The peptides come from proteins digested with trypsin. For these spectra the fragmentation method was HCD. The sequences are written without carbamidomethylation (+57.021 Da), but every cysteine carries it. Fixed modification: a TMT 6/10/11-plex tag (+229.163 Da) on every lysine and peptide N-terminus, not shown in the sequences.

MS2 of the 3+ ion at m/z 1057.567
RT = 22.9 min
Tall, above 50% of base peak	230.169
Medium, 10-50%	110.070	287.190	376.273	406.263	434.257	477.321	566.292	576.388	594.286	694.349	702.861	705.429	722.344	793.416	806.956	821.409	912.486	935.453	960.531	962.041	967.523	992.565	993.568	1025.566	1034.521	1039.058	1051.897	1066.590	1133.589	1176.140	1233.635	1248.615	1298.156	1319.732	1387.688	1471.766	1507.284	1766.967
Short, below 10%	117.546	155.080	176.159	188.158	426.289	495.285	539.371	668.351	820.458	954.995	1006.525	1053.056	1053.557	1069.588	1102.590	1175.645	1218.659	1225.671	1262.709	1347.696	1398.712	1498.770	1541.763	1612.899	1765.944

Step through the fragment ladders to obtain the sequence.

Neutral precursor mass: 3169.679 Da, from m/z 1057.567 at charge 3+.

y-ion ladder, read starting at the C-terminus, from H2O plus a proton (19.018):
y1 376.273: +357.255 = K(+229.16)
y2 477.321: +101.048 = T
y3 576.388: +99.067 = V
y4 705.429: +129.041 = E
y5 820.458: +115.029 = D
y6 967.523: +147.065 = F
y7 1066.590: +99.067 = V
y9 1262.709: +196.119 = maybe P + V; order not shown
y10 1319.732: +57.023 = G
y ion 1612.899: +293.167 = maybe H + R; order not shown
y ion 1766.967: +154.068 = maybe G + P; order not shown
Going from the last y ion to the whole peptide (MH+): 1403.72 = a gap of unknown composition

The b-ion series, read from the N-terminus, with a start of 1.007 (one proton):
b1 287.190: +286.183 = G with the terminal +229.16
b2 434.257: +147.067 = F
b3 594.286: +160.029 = C(+57.02)
b4 722.344: +128.058 = Q
b5 821.409: +99.065 = V
b6 935.453: +114.044 = N
b7 1034.521: +99.068 = V
b8 1133.589: +99.068 = V
b9 1248.615: +115.026 = D

Between the cleavages of b 1248.615 and y 1766.967, by the precursor mass: 156.11 = R

Combined: GFCQVNVVDR{154.068}{293.167}G{196.119}VFDEVTK. These steps give only the mass of each gap.

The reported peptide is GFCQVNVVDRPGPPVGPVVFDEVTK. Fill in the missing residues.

The gap of 154.068 is PG, calculated 154.074.
The gap of 293.167 is PPV, calculated 293.174.
The gap of 196.119 is PV, calculated 196.121.
Calculated mass 3169.700 Da; observed 3169.679 Da.

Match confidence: firm, 99%
Annotation:
whole tag	230.17
y1	376.27
y4	705.43
b4	722.34
y2	477.32
b9	1248.62
b6	935.45
y16^2	962.04
b21^2	1233.64
b5	821.41
b7	1034.52
y10	1319.73
b1	287.19
b3	594.29
y3	576.39
y6	967.52
b2	434.26
b22^2	1298.16
y20^2 isotope	1176.14
b10-NH3^2	694.35
a2	406.26
y15	1766.97
b8	1133.59
y13^2	806.96
parent-NH3^3	1051.90
a3	566.29
b10-NH3	1387.69
b10^2	702.86
y7	1066.59
a5	793.42
y5	820.46
b18^2 isotope	1053.56
y9	1262.71
b16^2	955.00
a7	1006.53
y20^2	1175.65
b12-NH3	1541.76
b23^2	1347.70
b18^2	1053.06
int. PG	155.08
b19^2	1102.59
y13	1612.90